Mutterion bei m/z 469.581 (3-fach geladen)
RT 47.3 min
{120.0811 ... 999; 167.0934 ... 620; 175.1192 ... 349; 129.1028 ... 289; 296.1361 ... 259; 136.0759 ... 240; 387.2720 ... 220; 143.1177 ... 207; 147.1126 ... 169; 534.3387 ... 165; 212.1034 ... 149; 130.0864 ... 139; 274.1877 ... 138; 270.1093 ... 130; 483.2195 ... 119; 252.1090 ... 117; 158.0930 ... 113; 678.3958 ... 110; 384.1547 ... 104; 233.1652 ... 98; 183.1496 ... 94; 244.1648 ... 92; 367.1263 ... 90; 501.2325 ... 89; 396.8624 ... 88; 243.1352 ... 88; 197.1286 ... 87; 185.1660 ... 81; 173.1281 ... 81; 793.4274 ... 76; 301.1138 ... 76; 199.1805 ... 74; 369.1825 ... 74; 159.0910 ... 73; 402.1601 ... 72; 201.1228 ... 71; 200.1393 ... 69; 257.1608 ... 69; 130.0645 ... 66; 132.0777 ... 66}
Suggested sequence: (+57.02)-QDTVIDGSFIVR, 50% / QD(+57.02)TVIDGSFIVR, 10% / QD(+57.02)TVLDGSFIVR, 10%
Measured neutral mass: 1405.721 Da
Annotation for the leading candidate: 120.0811: immonium F, 175.1192: y1, 387.2720: y3, 534.3387: y4, 274.1877: y2, 483.2195: b4-H2O, 158.0930: a1, 678.3958: y6, 384.1547: b3-H2O, 501.2325: b4, 173.1281: internal TV-CO, 793.4274: y7, 301.1138: b2, 402.1601: b3, 201.1228: internal TV, 257.1608: y2-NH3

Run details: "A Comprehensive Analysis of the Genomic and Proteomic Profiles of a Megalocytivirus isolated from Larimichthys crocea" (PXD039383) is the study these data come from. The sample under study is from Megalocytivirus sp. Conditions of this sample: strain: FD201807; material: supernatant of virus-infected cells; genome: OQ475017. Proteins were proteolysed with trypsin. The fragmentation method was HCD, and the measurements were made on Q Exactive HF.